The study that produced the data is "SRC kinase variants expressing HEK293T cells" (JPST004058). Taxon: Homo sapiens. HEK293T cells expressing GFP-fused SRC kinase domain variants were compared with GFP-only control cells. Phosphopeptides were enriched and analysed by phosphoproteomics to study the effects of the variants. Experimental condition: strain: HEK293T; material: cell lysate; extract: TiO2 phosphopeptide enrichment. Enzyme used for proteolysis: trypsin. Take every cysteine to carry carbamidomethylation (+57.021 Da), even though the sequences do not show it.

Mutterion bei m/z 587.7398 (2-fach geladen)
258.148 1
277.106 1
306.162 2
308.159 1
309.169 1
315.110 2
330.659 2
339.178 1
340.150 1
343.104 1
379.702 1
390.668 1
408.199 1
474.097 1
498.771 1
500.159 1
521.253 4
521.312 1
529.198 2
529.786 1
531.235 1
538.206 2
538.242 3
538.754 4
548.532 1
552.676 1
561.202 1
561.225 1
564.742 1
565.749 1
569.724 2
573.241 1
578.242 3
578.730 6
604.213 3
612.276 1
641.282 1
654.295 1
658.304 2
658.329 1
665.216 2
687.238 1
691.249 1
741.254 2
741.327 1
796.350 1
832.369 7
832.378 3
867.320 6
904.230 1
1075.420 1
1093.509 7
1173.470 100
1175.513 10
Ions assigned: y(5) at 521.253, y(6) +H at 658.304, y(8) +SS at 832.369, y(9) +Y(ph) at 1075.420, y(9)++ at 538.206, b(2) +VY(ph) at 343.104, b(6) at 741.254, y(6)-NH3 at 641.282, y(9)-H2O++ at 529.198, a(2) at 315.110, precursor-H3PO4++ at 538.754, precursor-H2O++ at 578.730
Possible identities: {"VY(ph)SSHSMGAR": "99%"}
PTMs: phosphorylation on Y2
Chemical formula: C45H72N15O18PS
Calculated monoisotopic mass: 1173.4638 Da
Explained intensity: 16%
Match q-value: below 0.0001
Taxon: Homo sapiens